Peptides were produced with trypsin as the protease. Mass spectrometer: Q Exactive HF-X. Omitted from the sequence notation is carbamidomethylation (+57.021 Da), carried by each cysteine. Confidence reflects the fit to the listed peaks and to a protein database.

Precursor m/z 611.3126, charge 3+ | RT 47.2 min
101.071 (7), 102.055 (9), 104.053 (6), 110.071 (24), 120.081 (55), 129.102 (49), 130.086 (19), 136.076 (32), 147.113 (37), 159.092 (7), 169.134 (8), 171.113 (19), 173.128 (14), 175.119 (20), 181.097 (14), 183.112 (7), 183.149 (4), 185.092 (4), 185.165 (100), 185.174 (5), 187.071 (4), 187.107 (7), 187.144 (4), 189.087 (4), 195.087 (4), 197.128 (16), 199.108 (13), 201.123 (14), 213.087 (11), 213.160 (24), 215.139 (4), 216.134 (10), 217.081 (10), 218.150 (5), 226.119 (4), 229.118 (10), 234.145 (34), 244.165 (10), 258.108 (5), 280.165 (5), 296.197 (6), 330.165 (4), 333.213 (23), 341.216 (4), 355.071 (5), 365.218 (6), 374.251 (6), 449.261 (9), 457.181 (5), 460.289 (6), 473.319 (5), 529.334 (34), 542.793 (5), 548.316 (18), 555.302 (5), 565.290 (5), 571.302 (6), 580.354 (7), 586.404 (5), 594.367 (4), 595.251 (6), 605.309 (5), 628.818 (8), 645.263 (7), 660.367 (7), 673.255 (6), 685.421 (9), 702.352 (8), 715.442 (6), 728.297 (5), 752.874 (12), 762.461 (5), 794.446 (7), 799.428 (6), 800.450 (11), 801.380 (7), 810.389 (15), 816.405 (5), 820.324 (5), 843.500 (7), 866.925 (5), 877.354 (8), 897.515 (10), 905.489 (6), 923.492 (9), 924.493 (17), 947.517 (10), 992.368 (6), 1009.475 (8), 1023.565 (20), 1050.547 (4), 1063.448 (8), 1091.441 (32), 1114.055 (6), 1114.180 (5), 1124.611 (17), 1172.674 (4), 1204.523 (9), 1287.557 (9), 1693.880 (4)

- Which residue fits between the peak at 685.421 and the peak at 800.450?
  A residue mass of 115.027, that of aspartate (D), matches the observed gap of 115.029.

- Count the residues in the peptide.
  17 amino acid residues.

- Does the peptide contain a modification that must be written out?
  No, none to report.

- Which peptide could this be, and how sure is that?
  * VLDTFDGHFDGVPVVSK: 0.99

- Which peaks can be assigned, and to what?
  - 110.071: imm H
- 120.081: imm F
- 129.102: y1-H2O
- 130.086: y1-NH3
- 147.113: y1
- 169.134: internal-VP-CO
- 185.165: a2
- 187.107: internal-VS
- 189.087: internal-DT-CO
- 195.087: internal-GH
- 197.128: internal-VP
- 201.123: internal-LD-CO
- 213.160: b2
- 216.134: y2-H2O
- 217.081: internal-DT
- 229.118: internal-LD
- 234.145: y2
- 296.197: internal-VPV
- 330.165: internal-LDT
- 333.213: y3
- 457.181: internal-FDGH
- 529.334: y5
- 542.793: y10(2+)
- 571.302: y11(2+)
- 605.309: precursor-H2O(3+)
- 628.818: y12(2+)
- 685.421: y7
- 702.352: y13(2+)
- 752.874: y14(2+)
- 800.450: y8
- 801.380: y15-H2O(2+)
- 810.389: y15(2+)
- 866.925: y16(2+)
- 947.517: y9
- 1204.523: b11

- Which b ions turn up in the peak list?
  b2 and b11.

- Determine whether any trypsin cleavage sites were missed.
  No, none.

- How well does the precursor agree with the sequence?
  We calculate m/z 611.3123, so the error is +0.4 ppm.